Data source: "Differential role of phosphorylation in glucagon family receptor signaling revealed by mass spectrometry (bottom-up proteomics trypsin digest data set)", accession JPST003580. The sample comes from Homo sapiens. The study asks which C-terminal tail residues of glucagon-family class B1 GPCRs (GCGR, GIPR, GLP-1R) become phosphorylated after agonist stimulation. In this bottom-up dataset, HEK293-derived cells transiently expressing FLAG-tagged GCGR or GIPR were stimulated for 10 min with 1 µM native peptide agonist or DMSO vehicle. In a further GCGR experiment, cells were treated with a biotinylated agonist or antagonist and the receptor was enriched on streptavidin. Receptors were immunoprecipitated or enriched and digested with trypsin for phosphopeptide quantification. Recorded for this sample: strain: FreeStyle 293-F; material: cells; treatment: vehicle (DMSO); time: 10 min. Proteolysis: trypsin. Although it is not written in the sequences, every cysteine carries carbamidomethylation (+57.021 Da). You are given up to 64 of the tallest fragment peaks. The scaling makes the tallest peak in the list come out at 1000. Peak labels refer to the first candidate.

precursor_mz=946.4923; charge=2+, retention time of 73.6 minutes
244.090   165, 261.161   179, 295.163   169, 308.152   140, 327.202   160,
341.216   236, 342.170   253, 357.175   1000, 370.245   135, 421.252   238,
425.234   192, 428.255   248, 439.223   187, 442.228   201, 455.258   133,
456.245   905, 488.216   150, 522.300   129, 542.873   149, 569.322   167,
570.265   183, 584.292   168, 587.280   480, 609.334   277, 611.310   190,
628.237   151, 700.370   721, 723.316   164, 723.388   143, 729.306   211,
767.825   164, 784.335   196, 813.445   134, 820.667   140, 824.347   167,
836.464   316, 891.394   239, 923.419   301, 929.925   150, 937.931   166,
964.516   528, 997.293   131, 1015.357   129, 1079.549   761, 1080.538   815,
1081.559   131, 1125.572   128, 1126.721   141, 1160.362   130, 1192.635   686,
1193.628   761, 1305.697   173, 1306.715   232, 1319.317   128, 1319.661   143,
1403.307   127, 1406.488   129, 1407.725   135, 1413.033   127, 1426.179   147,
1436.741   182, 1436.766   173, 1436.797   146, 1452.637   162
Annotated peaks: [(421.25, "y3 +FVR"), (522.30, "y4 +T"), (609.33, "y5 +S"), (723.39, "y6 +N"), (836.46, "y7 +I"), (964.52, "y8 +Q"), (1079.55, "y9 +D"), (1192.64, "y10 +L"), (1305.70, "y11 +L"), (1436.77, "y12 +M"), (244.09, "b2 +DQ"), (357.18, "b3 +L"), (456.25, "b4 +V"), (587.28, "b5 +M"), (700.37, "b6 +L"), (813.45, "b7 +L"), (439.22, "b4-NH3"), (570.27, "b5-NH3"), (341.22, "int(QLV)")]
Interpretation: DQLVMLLDQINSTFVR - 99%
Elemental formula: C83H138N22O26S
Theoretical neutral mass: 1890.9873 Da
Intensity explained: 46%
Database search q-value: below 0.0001
From protein: E3 ubiquitin-protein ligase UBR4 (UBR4, Q5T4S7)
Location: 4592-4607